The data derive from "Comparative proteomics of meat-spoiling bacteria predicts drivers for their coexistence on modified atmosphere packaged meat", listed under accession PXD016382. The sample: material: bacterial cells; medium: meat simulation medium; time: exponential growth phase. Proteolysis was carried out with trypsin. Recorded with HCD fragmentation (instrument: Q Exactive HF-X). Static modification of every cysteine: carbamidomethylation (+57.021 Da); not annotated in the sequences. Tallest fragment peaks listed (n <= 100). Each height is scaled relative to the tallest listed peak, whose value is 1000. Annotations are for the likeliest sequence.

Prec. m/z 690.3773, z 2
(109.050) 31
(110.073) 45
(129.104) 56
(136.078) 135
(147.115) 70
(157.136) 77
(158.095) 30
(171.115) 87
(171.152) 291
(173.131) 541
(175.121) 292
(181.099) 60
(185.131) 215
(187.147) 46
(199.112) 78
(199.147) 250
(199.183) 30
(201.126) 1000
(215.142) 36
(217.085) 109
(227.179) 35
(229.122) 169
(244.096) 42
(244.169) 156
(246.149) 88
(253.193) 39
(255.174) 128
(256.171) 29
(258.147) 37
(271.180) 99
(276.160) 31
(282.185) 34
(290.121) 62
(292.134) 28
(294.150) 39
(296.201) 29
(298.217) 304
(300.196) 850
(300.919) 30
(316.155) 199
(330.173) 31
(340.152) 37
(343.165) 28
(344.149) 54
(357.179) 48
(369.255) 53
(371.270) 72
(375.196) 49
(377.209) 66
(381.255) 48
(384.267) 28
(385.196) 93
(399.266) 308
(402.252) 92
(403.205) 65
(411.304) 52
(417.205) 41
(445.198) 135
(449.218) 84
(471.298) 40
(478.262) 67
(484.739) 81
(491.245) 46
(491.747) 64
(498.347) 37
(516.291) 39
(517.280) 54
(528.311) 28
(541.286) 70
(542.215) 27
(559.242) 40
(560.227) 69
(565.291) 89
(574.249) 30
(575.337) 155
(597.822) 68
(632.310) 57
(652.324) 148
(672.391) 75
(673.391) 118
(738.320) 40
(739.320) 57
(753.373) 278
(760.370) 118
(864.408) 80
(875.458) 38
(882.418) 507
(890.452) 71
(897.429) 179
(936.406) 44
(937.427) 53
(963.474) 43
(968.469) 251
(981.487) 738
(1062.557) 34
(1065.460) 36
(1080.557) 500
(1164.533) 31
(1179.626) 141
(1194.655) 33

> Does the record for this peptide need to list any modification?
No, nothing to report.

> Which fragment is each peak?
{"y_1-H2O": 129.104, "y_1": 147.115, "internal-VV-CO": 171.152, "a_2": 173.131, "internal-VV": 199.147, "b_2": 201.126, "internal-VE": 229.122, "y_2-H2O": 258.147, "y_2": 276.160, "b_3-H2O": 282.185, "internal-VVV": 298.217, "b_3": 300.196, "internal-VET": 330.173, "a_4": 371.270, "y_3": 377.209, "b_4-H2O": 381.255, "b_4": 399.266, "internal-LVVV": 411.304, "internal-VETS": 417.205, "y_4": 478.262, "y_9++": 491.245, "y_5": 565.291, "y_6": 652.324, "y_7": 753.373, "y_8-H2O": 864.408, "y_8": 882.418, "y_9-H2O": 963.474, "y_9": 981.487, "y_10": 1080.557, "y_11": 1179.626}

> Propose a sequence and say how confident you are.
SLVVVETSSTTEK (prob. 0.99)

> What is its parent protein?
Uncharacterized protein (CKN69_11345, A0A5F0MCN4, Carnobacterium divergens), residues 111 to 123 (not unique: other genes encoding it, 1).

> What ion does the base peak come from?
Identity of m/z 201.126: b_2 - the first 2 residues (SL), charge 1+.

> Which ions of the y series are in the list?
y1, y2, y3, y4, y5, y6, y7, y8, y9, y10 and y11.

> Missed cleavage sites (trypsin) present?
None were missed.